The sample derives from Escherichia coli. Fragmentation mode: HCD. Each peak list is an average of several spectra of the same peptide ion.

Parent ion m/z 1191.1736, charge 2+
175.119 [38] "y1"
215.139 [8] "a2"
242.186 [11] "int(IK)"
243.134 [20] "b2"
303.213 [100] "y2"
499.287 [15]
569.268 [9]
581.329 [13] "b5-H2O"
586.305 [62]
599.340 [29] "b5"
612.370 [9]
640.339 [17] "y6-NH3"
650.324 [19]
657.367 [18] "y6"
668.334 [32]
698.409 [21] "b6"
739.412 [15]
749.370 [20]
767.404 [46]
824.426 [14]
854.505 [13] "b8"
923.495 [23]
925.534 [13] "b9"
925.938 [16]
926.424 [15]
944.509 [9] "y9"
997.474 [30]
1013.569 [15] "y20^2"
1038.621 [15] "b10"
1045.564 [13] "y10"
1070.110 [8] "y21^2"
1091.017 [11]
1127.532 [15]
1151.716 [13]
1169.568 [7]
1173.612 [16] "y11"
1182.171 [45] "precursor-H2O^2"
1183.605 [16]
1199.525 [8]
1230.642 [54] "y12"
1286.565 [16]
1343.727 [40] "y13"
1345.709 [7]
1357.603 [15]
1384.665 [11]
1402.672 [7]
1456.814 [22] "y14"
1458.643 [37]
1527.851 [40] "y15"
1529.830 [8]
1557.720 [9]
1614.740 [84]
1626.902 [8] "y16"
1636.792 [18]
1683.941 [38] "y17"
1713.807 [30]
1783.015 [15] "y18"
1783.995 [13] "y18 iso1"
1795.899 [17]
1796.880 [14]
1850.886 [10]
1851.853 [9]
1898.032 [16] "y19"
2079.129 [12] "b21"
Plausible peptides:
1. EIIKDVGVAIIGQTSSLAPADKR, 99%
PTMs: none | Molecular formula: C104H181N29O34 | Intensity explained: 50% | Bonds covered: 16 of 22 | Stretches of unproven order: E1-I2, S15-L17, A18-D21